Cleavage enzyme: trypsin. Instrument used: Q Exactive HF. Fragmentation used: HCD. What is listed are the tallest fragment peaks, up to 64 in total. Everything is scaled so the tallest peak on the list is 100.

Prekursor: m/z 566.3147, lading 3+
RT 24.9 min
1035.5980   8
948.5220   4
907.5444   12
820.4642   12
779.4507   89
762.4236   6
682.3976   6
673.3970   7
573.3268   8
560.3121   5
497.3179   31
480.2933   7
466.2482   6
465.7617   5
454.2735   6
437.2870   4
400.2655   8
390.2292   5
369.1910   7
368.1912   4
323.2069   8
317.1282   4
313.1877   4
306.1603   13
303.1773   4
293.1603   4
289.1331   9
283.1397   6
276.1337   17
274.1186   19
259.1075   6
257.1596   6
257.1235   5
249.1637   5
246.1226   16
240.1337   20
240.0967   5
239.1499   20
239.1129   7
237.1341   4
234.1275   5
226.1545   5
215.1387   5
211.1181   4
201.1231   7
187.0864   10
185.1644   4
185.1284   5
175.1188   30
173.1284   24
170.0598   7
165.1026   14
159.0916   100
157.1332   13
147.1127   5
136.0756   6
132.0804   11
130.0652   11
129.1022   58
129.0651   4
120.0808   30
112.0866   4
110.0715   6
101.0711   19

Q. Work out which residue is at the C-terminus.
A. R, that is, arginine.

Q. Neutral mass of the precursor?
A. Neutral mass: 1695.922 Da; formula: (m/z − 1.00728) × 3.

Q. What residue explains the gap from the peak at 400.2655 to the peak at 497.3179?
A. The difference is 97.0524, which corresponds to proline (P), residue mass 97.0528.

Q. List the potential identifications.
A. LSWFQQKPGQPPKR - very strong, 99%

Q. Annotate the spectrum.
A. [(101.0711, "Imm-Q"), (112.0866, "Imm-R-NH3"), (120.0808, "Imm-F"), (159.0916, "Imm-W"), (173.1284, "a2"), (175.1188, "y1"), (201.1231, "b2"), (226.1545, "KP internal"), (246.1226, "SW-CO internal"), (249.1637, "y4 2+"), (257.1235, "QQ internal"), (257.1596, "QK internal"), (274.1186, "SW internal"), (276.1337, "FQ internal"), (283.1397, "PGQ internal"), (313.1877, "y5 2+"), (323.2069, "PPK internal"), (369.1910, "b3-H2O"), (390.2292, "y7 2+"), (400.2655, "y3"), (454.2735, "y8 2+"), (480.2933, "y4-NH3"), (497.3179, "y4"), (560.3121, "parent-H2O 3+"), (682.3976, "y6"), (762.4236, "y7-NH3"), (779.4507, "y7"), (907.5444, "y8"), (1035.5980, "y9")]